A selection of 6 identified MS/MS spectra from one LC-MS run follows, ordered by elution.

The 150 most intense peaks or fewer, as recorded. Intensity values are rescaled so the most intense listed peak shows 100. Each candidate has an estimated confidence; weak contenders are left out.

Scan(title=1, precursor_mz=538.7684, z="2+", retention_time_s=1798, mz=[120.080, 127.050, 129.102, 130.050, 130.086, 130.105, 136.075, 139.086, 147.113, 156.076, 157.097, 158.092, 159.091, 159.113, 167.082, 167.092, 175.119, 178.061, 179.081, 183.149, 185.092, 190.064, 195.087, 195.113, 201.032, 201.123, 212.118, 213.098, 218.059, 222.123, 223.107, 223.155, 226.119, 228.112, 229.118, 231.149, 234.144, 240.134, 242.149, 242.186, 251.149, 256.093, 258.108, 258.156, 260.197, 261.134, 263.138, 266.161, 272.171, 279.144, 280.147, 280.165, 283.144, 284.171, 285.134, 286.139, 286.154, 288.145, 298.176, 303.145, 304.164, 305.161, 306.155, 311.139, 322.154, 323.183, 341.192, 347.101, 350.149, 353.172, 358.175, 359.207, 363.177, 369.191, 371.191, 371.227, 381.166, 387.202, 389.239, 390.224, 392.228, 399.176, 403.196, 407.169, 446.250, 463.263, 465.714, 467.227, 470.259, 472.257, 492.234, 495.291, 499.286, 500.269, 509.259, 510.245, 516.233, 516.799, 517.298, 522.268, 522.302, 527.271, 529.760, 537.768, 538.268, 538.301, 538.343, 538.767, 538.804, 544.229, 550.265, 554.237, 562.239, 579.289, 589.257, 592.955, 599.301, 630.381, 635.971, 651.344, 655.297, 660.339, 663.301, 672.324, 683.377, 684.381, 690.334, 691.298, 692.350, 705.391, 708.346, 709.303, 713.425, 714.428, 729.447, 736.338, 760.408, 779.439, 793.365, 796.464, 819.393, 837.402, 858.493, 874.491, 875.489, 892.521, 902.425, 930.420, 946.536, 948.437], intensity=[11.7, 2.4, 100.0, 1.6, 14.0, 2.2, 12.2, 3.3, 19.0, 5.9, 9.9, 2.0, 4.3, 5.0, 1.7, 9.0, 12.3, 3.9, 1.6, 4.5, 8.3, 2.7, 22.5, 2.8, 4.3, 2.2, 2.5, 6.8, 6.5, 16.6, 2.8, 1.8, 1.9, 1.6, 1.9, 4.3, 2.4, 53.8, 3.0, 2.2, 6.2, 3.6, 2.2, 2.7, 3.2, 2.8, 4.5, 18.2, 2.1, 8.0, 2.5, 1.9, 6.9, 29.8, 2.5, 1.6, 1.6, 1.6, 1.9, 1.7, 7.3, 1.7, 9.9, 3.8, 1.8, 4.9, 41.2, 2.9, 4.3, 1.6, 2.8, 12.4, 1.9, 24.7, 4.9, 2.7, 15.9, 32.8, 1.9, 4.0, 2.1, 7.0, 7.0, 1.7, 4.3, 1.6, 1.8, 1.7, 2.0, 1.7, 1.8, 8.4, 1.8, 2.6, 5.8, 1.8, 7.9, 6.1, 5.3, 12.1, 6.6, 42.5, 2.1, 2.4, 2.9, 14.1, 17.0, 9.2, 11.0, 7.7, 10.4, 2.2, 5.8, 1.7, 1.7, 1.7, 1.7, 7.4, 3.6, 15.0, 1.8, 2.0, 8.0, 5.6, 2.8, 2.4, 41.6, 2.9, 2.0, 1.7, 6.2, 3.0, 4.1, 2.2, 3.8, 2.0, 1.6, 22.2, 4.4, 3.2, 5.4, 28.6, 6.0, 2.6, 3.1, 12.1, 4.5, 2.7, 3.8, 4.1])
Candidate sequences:
1. (pyro)-QKFYWGHK: 99%
Peak identities:
147.113 → y_1
284.171 → y_2
341.192 → y_3
527.271 → y_4
690.334 → y_5
837.402 → y_6
240.134 → b_2
387.202 → b_3
550.265 → b_4
736.338 → b_5
793.365 → b_6
930.420 → b_7
465.714 → b_7^2
129.102 → y_1-H2O
130.086 → y_1-NH3
266.161 → y_2-H2O
323.183 → y_3-H2O
509.259 → y_4-H2O
510.245 → y_4-NH3
222.123 → b_2-H2O
223.107 → b_2-NH3
369.191 → b_3-H2O
359.207 → a_3
522.268 → a_4
708.346 → a_5
902.425 → a_7
529.760 → precursor-H2O^2
538.767 → precursor^2
167.092 → internal-GH-CO
195.087 → internal-GH
283.144 → internal-FY-CO
311.139 → internal-FY
322.154 → internal-YW-CO
350.149 → internal-YW
381.166 → internal-WGH
407.169 → internal-YWG
544.229 → internal-YWGH
554.237 → internal-FYWG
120.080 → imm(F)
136.075 → imm(Y)
159.091 → imm(W)
130.105 → y_1-H2O+i

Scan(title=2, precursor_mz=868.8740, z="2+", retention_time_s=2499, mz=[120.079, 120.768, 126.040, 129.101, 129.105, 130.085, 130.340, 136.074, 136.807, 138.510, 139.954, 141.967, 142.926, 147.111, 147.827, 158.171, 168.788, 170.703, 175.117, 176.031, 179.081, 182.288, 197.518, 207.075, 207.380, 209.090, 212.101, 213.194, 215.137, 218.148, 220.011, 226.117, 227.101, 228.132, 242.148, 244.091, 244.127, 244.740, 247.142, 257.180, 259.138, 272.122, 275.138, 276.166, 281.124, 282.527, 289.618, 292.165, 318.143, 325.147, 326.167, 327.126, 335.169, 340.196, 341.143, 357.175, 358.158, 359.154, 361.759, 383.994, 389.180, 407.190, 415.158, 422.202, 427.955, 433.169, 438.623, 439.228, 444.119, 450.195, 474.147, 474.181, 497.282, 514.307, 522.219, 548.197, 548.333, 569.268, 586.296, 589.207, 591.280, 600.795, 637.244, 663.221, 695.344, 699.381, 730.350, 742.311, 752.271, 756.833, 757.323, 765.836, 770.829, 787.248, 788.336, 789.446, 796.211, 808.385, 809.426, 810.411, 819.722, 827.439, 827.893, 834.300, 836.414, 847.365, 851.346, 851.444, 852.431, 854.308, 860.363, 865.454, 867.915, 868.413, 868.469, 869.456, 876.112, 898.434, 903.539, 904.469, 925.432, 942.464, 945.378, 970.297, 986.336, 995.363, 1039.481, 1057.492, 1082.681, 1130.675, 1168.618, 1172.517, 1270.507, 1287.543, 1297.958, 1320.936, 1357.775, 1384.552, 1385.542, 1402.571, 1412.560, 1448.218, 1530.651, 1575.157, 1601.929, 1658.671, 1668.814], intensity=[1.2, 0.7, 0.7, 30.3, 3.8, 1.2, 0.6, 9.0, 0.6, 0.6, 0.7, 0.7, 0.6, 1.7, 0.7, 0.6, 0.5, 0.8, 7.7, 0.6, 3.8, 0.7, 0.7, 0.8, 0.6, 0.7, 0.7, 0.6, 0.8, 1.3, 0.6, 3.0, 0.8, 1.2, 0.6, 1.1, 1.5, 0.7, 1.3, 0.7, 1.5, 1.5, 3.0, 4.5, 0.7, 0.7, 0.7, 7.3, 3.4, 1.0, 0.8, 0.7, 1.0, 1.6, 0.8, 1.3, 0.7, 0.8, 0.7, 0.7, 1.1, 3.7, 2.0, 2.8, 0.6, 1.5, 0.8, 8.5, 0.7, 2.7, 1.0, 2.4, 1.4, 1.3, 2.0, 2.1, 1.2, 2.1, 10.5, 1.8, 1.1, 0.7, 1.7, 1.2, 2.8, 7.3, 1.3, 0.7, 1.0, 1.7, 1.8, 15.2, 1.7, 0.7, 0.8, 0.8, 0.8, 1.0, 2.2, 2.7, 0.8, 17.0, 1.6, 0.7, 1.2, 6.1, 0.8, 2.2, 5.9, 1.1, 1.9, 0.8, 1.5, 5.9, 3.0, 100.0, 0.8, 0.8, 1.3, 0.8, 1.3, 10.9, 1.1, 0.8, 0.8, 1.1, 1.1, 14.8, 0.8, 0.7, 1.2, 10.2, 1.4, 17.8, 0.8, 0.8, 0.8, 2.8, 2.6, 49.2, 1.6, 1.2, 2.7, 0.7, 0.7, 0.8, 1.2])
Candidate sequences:
1. (carb)-YKDDDDDQLFYTR: 99%
Peak identities:
175.117 → y_1
276.166 → y_2
439.228 → y_3
586.296 → y_4
699.381 → y_5
827.439 → y_6
942.464 → y_7
1057.492 → y_8
1172.517 → y_9
1287.543 → y_10
1402.571 → y_11
1530.651 → y_12
765.836 → y_12^2
207.075 → b_1
335.169 → b_2
450.195 → b_3
259.138 → y_2-NH3
569.268 → y_4-NH3
809.426 → y_6-H2O
810.411 → y_6-NH3
925.432 → y_7-NH3
1039.481 → y_8-H2O
1270.507 → y_10-NH3
1384.552 → y_11-H2O
756.833 → y_12-H2O^2
757.323 → y_12-NH3^2
318.143 → b_2-NH3
433.169 → b_3-NH3
548.197 → b_4-NH3
663.221 → b_5-NH3
179.081 → a_1
422.202 → a_3
860.363 → precursor-NH3^2
242.148 → internal-QL
244.091 → internal-DQ
244.127 → internal-KD
357.175 → internal-DQL
359.154 → internal-KDD
474.147 → internal-DDDQ
474.181 → internal-KDDD
120.079 → imm(F)
136.074 → imm(Y)

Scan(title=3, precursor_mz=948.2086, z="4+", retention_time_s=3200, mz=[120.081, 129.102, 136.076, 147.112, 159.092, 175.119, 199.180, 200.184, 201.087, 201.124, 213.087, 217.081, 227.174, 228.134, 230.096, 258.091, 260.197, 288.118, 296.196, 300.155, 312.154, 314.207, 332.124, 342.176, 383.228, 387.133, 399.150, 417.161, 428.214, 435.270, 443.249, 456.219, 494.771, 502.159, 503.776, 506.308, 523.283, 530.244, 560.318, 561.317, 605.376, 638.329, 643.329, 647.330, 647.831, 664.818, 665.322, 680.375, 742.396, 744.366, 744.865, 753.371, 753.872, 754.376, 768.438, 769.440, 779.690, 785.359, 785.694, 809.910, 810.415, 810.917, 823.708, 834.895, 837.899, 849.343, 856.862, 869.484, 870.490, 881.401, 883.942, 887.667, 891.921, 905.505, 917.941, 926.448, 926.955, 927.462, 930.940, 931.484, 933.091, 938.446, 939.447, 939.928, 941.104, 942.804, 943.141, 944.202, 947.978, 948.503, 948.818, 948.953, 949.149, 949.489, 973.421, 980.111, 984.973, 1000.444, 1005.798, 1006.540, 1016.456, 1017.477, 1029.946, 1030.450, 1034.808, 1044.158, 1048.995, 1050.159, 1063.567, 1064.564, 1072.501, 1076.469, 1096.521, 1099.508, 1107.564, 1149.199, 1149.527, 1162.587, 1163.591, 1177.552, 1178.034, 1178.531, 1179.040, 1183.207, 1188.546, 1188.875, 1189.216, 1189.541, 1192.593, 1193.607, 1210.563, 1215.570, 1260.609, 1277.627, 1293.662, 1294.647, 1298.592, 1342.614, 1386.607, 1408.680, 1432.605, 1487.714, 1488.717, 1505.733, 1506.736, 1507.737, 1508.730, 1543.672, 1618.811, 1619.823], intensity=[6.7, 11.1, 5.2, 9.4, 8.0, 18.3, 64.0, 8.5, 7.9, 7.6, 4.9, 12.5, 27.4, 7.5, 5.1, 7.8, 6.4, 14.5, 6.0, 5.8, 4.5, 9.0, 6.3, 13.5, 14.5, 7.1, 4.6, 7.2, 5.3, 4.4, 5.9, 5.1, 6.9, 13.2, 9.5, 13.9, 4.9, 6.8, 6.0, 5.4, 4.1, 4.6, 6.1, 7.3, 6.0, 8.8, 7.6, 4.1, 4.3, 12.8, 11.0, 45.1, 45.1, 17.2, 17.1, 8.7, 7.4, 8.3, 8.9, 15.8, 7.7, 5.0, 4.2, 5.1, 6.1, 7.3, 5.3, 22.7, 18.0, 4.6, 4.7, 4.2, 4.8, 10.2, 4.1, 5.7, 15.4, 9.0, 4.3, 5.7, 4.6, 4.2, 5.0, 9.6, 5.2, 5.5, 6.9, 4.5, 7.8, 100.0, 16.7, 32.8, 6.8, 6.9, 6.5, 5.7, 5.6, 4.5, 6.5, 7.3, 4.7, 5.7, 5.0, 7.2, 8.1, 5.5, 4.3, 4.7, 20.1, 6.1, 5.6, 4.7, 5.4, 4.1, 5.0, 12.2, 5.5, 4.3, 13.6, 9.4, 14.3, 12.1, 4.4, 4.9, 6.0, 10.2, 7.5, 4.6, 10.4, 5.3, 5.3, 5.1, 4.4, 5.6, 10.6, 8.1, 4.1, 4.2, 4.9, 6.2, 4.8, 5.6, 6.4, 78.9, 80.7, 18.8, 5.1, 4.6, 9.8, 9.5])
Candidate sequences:
1. LLSEAEVLDHSKNPC(cam)EDSFLPDTEGHTYVAFIR: 99%
Peak identities:
175.119 → y_1
435.270 → y_3
506.308 → y_4
605.376 → y_5
768.438 → y_6
869.484 → y_7
1006.540 → y_8
503.776 → y_8^2
1063.567 → y_9
1192.593 → y_10
1293.662 → y_11
647.330 → y_11^2
1408.680 → y_12
1505.733 → y_13
753.371 → y_13^2
1618.811 → y_14
809.910 → y_14^2
926.955 → y_16^2
1048.995 → y_18^2
785.359 → y_20^3
1298.592 → y_22^2
1188.546 → y_31^3
227.174 → b_2
314.207 → b_3
443.249 → b_4
643.329 → b_6
742.396 → b_7
1107.564 → b_10
494.771 → y_8-H2O^2
523.283 → y_9-H2O^2
638.329 → y_11-H2O^2
1487.714 → y_13-H2O
1488.717 → y_13-NH3
744.366 → y_13-H2O^2
296.196 → b_3-H2O
199.180 → a_2
201.087 → internal-EA
201.124 → internal-LS
213.087 → internal-PD
217.081 → internal-SE
230.096 → internal-PC(cam)-CO
258.091 → internal-PC(cam)
288.118 → internal-SEA
300.155 → internal-AEV
387.133 → internal-PC(cam)E
417.161 → internal-SEAE
502.159 → internal-PC(cam)ED
120.081 → imm(F)
136.076 → imm(Y)
200.184 → a_2+i
647.831 → y_11^2+i
744.865 → y_13-H2O^2+i
753.872 → y_13^2+i
754.376 → y_13^2+2i
769.440 → y_6+i
785.694 → y_20^3+i
810.415 → y_14^2+i
810.917 → y_14^2+2i
870.490 → y_7+i
927.462 → y_16^2+i
1064.564 → y_9+i
1188.875 → y_31^3+i
1189.216 → y_31^3+2i
1189.541 → y_31^3+3i
1506.736 → y_13+i
1507.737 → y_13+2i
1508.730 → y_13+3i
1619.823 → y_14+i

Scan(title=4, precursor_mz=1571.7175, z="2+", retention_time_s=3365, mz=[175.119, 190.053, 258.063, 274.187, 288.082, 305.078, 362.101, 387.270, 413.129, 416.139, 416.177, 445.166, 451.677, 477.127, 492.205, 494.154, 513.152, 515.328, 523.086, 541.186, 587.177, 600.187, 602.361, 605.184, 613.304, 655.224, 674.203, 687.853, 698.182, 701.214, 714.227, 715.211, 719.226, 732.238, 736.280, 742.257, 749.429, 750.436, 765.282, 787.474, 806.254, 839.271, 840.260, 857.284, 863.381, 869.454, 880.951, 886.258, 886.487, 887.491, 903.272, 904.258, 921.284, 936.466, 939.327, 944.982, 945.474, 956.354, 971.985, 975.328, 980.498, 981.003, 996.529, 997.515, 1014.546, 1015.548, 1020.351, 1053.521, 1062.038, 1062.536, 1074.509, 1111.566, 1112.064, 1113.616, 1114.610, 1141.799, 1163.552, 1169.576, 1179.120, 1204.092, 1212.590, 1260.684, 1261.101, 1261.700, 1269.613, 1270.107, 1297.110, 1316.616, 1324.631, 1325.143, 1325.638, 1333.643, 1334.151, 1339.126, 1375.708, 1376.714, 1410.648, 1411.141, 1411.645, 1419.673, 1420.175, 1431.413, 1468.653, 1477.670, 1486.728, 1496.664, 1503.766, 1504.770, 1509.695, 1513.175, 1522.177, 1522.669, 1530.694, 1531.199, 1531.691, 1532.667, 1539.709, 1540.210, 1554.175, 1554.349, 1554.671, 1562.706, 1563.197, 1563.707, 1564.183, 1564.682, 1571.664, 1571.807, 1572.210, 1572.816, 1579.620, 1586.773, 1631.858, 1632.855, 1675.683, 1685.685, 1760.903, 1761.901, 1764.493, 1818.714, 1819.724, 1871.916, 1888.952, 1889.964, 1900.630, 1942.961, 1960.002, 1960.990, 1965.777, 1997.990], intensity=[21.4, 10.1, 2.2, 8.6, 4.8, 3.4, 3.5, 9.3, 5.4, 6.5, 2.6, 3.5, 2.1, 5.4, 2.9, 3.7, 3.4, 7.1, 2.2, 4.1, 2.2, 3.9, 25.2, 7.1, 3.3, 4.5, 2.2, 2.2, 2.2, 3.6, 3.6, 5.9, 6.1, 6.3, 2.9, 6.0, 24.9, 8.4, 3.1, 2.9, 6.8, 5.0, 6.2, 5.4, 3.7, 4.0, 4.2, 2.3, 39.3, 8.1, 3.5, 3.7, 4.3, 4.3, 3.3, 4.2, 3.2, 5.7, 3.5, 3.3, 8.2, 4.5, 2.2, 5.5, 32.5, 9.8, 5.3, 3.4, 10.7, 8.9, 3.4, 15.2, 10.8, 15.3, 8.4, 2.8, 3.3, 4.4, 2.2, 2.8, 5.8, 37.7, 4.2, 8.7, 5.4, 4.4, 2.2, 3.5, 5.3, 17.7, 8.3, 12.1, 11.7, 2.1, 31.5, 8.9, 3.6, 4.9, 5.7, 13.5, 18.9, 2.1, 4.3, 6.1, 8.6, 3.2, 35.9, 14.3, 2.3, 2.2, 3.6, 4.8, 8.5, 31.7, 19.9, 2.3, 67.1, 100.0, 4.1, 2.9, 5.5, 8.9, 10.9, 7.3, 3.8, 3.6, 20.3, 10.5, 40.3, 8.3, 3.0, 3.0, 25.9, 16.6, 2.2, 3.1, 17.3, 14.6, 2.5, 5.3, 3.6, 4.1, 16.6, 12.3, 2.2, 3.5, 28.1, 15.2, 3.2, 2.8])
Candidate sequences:
1. (carb)-M(ox)NGDQNSDVYAQEKQDFVQHFSQIVR: 99%
Peak identities:
175.119 → y_1
274.187 → y_2
387.270 → y_3
515.328 → y_4
602.361 → y_5
749.429 → y_6
886.487 → y_7
1014.546 → y_8
1113.616 → y_9
1260.684 → y_10
1375.708 → y_11
1503.766 → y_12
1631.858 → y_13
1760.903 → y_14
880.951 → y_14^2
1888.952 → y_15
944.982 → y_15^2
1960.002 → y_16
980.498 → y_16^2
1062.038 → y_17^2
1111.566 → y_18^2
1212.590 → y_20^2
1269.613 → y_21^2
1333.643 → y_22^2
1419.673 → y_24^2
869.454 → y_7-NH3
996.529 → y_8-H2O
997.515 → y_8-NH3
1486.728 → y_12-NH3
1871.916 → y_15-NH3
936.466 → y_15-NH3^2
1942.961 → y_16-NH3
971.985 → y_16-NH3^2
1053.521 → y_17-NH3^2
1204.092 → y_20-NH3^2
1261.101 → y_21-NH3^2
1324.631 → y_22-H2O^2
1325.143 → y_22-NH3^2
1539.709 → precursor-CH4SO^2
1562.706 → precursor-H2O^2
416.177 → internal-NSDV
445.166 → internal-DQNS
492.205 → internal-YAQE
750.436 → y_6+i
887.491 → y_7+i
981.003 → y_16^2+i
1015.548 → y_8+i
1062.536 → y_17^2+i
1112.064 → y_18^2+i
1114.610 → y_9+i
1270.107 → y_21^2+i
1325.638 → y_22-NH3^2+i
1334.151 → y_22^2+i
1376.714 → y_11+i
1420.175 → y_24^2+i
1504.770 → y_12+i
1540.210 → precursor-CH4SO^2+i
1563.197 → precursor-H2O^2+i
1563.707 → precursor-H2O^2+2i
1632.855 → y_13+i
1761.901 → y_14+i
1889.964 → y_15+i
1960.990 → y_16+i

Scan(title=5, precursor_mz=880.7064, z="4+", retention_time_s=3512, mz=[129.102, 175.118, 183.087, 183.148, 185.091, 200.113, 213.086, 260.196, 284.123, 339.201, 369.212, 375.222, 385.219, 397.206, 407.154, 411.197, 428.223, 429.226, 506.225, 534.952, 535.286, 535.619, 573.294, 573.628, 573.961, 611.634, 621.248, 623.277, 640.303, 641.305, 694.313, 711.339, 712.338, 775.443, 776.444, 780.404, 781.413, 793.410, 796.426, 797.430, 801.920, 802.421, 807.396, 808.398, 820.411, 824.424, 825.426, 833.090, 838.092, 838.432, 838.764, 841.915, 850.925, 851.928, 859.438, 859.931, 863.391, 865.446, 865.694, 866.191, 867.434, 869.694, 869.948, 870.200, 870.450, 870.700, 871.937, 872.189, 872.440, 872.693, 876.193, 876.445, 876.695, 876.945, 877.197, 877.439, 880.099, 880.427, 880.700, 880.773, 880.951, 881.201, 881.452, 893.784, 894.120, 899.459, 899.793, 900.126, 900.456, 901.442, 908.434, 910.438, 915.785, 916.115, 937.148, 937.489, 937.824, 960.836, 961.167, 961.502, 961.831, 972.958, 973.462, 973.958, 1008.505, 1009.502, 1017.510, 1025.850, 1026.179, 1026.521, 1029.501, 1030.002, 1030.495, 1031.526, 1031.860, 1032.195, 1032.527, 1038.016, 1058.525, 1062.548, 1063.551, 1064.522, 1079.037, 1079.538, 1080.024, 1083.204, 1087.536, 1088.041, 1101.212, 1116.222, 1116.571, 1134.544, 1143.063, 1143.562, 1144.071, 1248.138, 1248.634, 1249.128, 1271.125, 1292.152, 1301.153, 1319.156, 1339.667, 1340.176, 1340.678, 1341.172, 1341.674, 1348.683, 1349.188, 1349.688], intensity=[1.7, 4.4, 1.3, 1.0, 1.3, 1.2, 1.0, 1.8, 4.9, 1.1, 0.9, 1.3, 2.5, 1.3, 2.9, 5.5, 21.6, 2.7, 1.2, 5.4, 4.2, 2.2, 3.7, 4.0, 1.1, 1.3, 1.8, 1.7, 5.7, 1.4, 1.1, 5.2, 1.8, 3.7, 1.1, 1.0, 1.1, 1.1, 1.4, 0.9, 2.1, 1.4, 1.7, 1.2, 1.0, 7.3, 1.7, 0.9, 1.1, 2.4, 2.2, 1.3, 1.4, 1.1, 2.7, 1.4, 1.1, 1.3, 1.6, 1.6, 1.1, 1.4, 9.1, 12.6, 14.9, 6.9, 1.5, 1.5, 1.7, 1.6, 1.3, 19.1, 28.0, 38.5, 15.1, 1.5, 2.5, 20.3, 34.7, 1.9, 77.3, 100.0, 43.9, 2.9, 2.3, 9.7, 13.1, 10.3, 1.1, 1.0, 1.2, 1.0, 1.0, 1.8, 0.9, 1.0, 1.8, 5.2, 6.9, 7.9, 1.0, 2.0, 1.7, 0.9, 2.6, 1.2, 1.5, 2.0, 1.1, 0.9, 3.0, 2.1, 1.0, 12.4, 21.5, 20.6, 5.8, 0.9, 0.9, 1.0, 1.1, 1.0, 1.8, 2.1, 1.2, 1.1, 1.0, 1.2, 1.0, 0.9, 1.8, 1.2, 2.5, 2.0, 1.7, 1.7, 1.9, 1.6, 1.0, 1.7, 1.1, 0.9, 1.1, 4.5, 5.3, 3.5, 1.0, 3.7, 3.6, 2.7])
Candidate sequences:
1. (carb)-RLDPDAIPSPIQVIEDDRNNRGTEPFVTGVR: 90%
Peak identities:
175.118 → y_1
775.443 → y_7
1062.548 → y_10
801.920 → y_14^2
534.952 → y_14^3
859.438 → y_15^2
573.294 → y_15^3
611.634 → y_16^3
1038.016 → y_18^2
1087.536 → y_19^2
838.092 → y_22^3
1348.683 → y_24^2
899.459 → y_24^3
937.148 → y_25^3
960.836 → y_26^3
1031.526 → y_28^3
200.113 → b_1
428.223 → b_3
640.303 → b_5
711.339 → b_6
824.424 → b_7
1008.505 → b_9
915.785 → b_24^3
793.410 → y_14-NH3^2
850.925 → y_15-NH3^2
908.434 → y_16-NH3^2
972.958 → y_17-NH3^2
1029.501 → y_18-NH3^2
1079.037 → y_19-NH3^2
1248.138 → y_22-NH3^2
1340.176 → y_24-NH3^2
411.197 → b_3-NH3
623.277 → b_5-NH3
694.313 → b_6-NH3
807.396 → b_7-NH3
1143.063 → b_20-NH3^2
796.426 → a_7
876.193 → precursor-H2O^4
876.445 → precursor-NH3^4
880.700 → precursor^4
185.091 → internal-PS
213.086 → internal-DP
284.123 → internal-PDA
339.201 → internal-PIQ
369.212 → internal-AIPS
397.206 → internal-PDAI
429.226 → b_3+i
535.286 → y_14^3+i
535.619 → y_14^3+2i
573.628 → y_15^3+i
573.961 → y_15^3+2i
641.305 → b_5+i
712.338 → b_6+i
776.444 → y_7+i
797.430 → a_7+i
802.421 → y_14^2+i
808.398 → b_7-NH3+i
825.426 → b_7+i
838.432 → y_22^3+i
838.764 → y_22^3+2i
876.695 → precursor-NH3^4+i
876.945 → precursor-NH3^4+2i
877.197 → precursor-NH3^4+3i
880.951 → precursor^4+i
881.201 → precursor^4+2i
881.452 → precursor^4+3i
899.793 → y_24^3+i
900.126 → y_24^3+2i
900.456 → y_24^3+3i
916.115 → b_24^3+i
937.489 → y_25^3+i
937.824 → y_25^3+2i
961.167 → y_26^3+i
961.502 → y_26^3+2i
961.831 → y_26^3+3i
973.462 → y_17-NH3^2+i
973.958 → y_17-NH3^2+2i
1009.502 → b_9+i
1030.002 → y_18-NH3^2+i
1031.860 → y_28^3+i
1032.195 → y_28^3+2i
1032.527 → y_28^3+3i
1063.551 → y_10+i
1079.538 → y_19-NH3^2+i
1088.041 → y_19^2+i
1143.562 → b_20-NH3^2+i
1144.071 → b_20-NH3^2+2i
1248.634 → y_22-NH3^2+i
1249.128 → y_22-NH3^2+2i
1340.678 → y_24-NH3^2+i
1341.172 → y_24-NH3^2+2i
1341.674 → y_24-NH3^2+3i
1349.188 → y_24^2+i
1349.688 → y_24^2+2i

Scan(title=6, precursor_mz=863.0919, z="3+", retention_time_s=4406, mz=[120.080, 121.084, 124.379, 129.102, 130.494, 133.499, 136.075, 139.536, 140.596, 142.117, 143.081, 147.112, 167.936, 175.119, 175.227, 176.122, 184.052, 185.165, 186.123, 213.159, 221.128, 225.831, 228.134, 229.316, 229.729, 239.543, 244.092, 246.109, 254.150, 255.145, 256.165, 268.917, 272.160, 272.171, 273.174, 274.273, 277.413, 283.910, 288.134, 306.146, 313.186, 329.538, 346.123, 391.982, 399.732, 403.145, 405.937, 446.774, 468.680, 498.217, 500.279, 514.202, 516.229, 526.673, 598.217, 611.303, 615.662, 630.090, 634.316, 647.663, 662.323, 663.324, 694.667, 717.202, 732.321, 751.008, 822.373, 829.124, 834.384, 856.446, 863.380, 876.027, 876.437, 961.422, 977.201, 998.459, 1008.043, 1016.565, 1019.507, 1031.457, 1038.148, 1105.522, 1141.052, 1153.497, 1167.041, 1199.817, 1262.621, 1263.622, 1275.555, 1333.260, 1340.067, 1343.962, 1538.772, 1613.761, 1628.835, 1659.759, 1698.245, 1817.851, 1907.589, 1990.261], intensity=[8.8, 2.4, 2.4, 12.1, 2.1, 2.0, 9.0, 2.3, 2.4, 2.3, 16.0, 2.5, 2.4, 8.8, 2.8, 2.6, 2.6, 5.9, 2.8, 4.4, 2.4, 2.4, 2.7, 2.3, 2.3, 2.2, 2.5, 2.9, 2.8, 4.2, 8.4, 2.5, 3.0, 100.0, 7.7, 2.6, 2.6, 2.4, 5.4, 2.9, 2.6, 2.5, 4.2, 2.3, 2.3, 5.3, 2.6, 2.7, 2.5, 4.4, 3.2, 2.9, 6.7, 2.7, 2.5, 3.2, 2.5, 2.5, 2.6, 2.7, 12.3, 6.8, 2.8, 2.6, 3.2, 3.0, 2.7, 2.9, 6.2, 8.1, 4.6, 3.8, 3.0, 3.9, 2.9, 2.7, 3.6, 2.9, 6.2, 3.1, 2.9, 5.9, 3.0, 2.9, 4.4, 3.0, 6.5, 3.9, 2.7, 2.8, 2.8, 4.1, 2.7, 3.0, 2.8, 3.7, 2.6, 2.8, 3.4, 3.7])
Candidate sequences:
1. (carb)-VLGTEDLYDYIDKYNIELDPR: 99%
Peak identities:
175.119 → y_1
272.171 → y_2
500.279 → y_4
856.446 → y_7
1019.507 → y_8
1262.621 → y_10
1538.772 → y_12
143.081 → b_1
256.165 → b_2
313.186 → b_3
255.145 → y_2-NH3
611.303 → y_5-H2O
1031.457 → b_9-H2O
228.134 → internal-NI
254.150 → internal-LGT-H2O
272.160 → internal-LGT
346.123 → internal-TED
403.145 → internal-GTED
136.075 → imm(Y)
176.122 → y_1+i
273.174 → y_2+i
1263.622 → y_10+i

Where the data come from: The biological material was derived from Homo sapiens. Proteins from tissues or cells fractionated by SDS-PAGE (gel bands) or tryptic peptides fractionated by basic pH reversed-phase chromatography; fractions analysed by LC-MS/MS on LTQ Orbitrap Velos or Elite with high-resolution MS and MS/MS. Conditions of this sample: clinical group: histologically normal; time: fetal; material: testis; extract: basic reversed-phase peptide fractionation; method: basic reversed-phase fractionation, LTQ Orbitrap Elite; fraction: 10. The digestion used trypsin. Fragmented using HCD.